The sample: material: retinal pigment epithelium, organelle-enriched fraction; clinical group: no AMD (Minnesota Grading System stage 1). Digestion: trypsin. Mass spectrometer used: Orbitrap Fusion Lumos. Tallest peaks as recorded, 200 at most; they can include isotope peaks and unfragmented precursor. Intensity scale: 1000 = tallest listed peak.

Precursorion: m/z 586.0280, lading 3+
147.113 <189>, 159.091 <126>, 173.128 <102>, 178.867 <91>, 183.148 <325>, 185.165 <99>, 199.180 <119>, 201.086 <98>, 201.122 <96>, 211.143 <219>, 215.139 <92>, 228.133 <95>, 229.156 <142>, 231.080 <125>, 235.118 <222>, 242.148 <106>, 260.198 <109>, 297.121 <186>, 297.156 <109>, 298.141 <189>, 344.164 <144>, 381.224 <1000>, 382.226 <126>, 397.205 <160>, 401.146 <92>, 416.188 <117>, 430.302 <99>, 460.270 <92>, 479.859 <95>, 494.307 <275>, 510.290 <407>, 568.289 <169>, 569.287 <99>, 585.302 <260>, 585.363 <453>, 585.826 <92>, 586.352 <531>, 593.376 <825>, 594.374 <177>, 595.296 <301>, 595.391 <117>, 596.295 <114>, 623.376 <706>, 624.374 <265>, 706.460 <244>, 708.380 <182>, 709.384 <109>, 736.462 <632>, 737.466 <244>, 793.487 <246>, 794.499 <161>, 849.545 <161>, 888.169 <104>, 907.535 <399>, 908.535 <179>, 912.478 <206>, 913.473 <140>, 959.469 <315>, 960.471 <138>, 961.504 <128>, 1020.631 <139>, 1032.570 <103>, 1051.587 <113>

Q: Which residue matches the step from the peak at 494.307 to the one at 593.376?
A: With a residue mass of 99.068, valine (V) matches the gap of 99.069.

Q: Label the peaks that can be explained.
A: y1 = 147.113; int(SI-CO) = 173.128; a2 = 183.148; int(AE) = 201.086; int(SI) = 201.122; b2 = 211.143; int(LN) = 228.133; int(PH) = 235.118; int(PAE) = 298.141; y3 = 381.224; y3+i = 382.226; int(PAEV) = 397.205; y4 = 494.307; b5 = 510.290; y5 = 593.376; y5+i = 594.374; b6 = 623.376; b6+i = 624.374; y6 = 706.460; b7 = 736.462; b7+i = 737.466; y7 = 793.487; b8 = 849.545; y8 = 907.535; y8+i = 908.535

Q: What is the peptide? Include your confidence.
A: IPAEVLILNSIVLPHK
ID confidence: firm, 99%

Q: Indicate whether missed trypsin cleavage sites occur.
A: No missed sites.

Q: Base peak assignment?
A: Assignment for m/z 381.224: y3, i.e. the last 3 residues (PHK), charge 1+.

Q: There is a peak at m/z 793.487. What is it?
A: The signal at m/z 793.487 corresponds to y7, namely the last 7 residues (SIVLPHK), charge 1+.